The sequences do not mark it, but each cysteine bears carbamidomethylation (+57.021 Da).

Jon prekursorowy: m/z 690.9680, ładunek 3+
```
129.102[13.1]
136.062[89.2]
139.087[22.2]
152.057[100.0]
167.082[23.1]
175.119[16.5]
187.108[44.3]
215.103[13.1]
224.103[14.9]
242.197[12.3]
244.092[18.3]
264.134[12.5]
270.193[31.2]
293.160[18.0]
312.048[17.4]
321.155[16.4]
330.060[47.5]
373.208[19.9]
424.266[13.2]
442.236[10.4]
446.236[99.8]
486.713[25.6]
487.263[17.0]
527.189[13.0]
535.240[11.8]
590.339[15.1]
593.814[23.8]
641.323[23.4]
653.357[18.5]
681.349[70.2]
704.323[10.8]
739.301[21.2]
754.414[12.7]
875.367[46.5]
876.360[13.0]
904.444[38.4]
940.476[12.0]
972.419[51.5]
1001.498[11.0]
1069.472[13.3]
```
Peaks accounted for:
y1: 175.119
a2: 242.197
b2: 270.193
b4: 424.266
y4: 446.236
y9++: 486.713
int. PPCGD: 527.189
y10++: 535.240
a6: 653.357
b6: 681.349
y8: 875.367
b9-H3PO4: 904.444
y9: 972.419
b10-H3PO4: 1001.498
y10: 1069.472
Ranking:
1. RLPGPCPGS(+79.97)PPPCGDPSSR [90%]
Molecular formula: C82H132N27O30PS2
Calculated monoisotopic mass: 2069.8812 Da
Intensity explained: 43%
Cleavages seen: 8 of 18
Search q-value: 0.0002
Source protein: Calcium binding protein 1 (Cabp1, D3Z1M4)
Residues: 93-111
Species: Mus musculus
Residues whose order the peaks leave open: R1-L2, P3-G4, P5-C6, P7-S9, P12-D15, P16-S18

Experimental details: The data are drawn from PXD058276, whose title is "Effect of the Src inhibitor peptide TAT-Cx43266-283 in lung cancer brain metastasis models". The sample was sourced from Mus musculus. Conditions of this sample: extract: phosphopeptides (titanium dioxide enrichment). The protease here was trypsin. The mass spectrometer was Q Exactive.